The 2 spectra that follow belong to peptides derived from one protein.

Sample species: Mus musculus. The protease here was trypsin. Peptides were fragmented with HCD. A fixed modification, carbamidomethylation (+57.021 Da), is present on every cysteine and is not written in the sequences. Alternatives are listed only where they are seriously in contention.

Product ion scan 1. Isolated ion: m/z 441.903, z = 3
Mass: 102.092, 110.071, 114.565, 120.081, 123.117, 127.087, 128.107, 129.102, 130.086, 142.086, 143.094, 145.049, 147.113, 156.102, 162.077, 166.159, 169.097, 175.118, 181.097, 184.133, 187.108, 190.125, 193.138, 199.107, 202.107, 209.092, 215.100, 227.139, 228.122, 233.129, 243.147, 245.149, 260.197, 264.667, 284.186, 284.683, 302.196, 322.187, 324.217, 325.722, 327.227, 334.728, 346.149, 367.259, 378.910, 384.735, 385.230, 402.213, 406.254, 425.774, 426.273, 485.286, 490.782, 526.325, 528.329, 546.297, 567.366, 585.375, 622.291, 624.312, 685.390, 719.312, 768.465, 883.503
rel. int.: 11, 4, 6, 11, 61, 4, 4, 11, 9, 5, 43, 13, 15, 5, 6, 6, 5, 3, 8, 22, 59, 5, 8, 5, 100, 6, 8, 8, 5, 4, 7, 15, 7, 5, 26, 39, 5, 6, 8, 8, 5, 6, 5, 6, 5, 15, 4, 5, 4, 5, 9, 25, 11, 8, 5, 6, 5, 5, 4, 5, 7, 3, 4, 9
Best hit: DVEPPEHFILK [very high, 99%]
Fragment matches:
110.071,imm. H
120.081,imm. F
129.102,y1-H2O
130.086,y1-NH3
147.113,y1
187.108,a2
215.100,b2
260.197,y2
490.782,y8^2
546.297,y9-H2O^2
883.503,y7

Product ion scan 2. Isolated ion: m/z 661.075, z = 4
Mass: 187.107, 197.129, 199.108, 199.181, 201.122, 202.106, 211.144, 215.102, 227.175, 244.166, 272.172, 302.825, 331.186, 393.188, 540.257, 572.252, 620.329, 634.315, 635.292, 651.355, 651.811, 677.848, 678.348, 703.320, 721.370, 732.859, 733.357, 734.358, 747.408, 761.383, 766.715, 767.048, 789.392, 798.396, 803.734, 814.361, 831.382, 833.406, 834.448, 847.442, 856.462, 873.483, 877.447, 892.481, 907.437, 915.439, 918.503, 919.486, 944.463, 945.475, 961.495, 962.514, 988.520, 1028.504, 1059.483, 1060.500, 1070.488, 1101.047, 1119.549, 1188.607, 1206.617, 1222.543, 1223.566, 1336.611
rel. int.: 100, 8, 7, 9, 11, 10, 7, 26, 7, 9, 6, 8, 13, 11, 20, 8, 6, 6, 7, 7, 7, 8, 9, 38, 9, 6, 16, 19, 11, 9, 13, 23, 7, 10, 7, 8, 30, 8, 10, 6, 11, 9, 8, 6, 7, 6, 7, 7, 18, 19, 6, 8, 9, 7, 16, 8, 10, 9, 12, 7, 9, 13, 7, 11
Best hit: DVEPPEHFILKNYDIQYFSMR [very high, 99%]
Fragment matches:
187.107,a2
199.181,internal IL-CO
215.102,b2
227.175,internal IL
393.188,y3
540.257,y4
703.320,y5
721.370,internal PPEHFI
732.859,y11^2
734.358,y17^3
766.715,y18^3
767.048,y18^3+i
789.392,y12^2
814.361,y6-NH3
831.382,y6
919.486,y14^2
944.463,y7
945.475,y7+i
1059.483,y8
1101.047,y17^2
1222.543,y9
1336.611,y10

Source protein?
Arginase-2, mitochondrial (Arg2, O08691).

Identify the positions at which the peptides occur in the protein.
DVEPPEHFILK (200-210), DVEPPEHFILKNYDIQYFSMR (200-220).

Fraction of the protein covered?
21 of 354 residues, which is 6%.